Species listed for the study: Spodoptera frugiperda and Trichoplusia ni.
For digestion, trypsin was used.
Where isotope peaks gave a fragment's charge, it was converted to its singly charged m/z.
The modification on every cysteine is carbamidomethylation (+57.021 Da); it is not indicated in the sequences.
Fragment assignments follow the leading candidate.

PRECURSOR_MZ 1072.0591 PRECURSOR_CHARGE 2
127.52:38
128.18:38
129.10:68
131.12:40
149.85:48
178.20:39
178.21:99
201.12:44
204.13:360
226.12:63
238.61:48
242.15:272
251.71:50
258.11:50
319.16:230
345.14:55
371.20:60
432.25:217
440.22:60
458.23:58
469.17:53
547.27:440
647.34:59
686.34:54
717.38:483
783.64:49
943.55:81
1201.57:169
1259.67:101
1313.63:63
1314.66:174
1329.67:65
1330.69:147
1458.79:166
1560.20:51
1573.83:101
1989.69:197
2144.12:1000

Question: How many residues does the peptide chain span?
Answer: The peptide has 20 residues.

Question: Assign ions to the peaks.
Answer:
- 204.13: y2 +GK
- 319.16: y3 +D
- 432.25: y4 +L
- 547.27: y5 +D
- 717.38: y7 +AV
- 943.55: y9 +LI
- 1329.67: y13
- 242.15: b2 +LQ
- 371.20: b3 +E
- 458.23: b4 +S
- 686.34: b6 +LD
- 129.10: y1-H2O
- 440.22: b4-H2O
- 201.12: int(SL)
- 258.11: int(QE)
- 345.14: int(QES)

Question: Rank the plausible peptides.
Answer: LQESLDKAEADLIAVDLDGK (99%)

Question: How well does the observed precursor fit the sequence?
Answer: A theoretical m/z of 1072.0601 puts the error at -0.9 ppm.

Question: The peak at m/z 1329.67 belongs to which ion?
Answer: That's y13 at m/z 1329.67, in other words the last 13 residues (AEADLIAVDLDGK), charge 1+.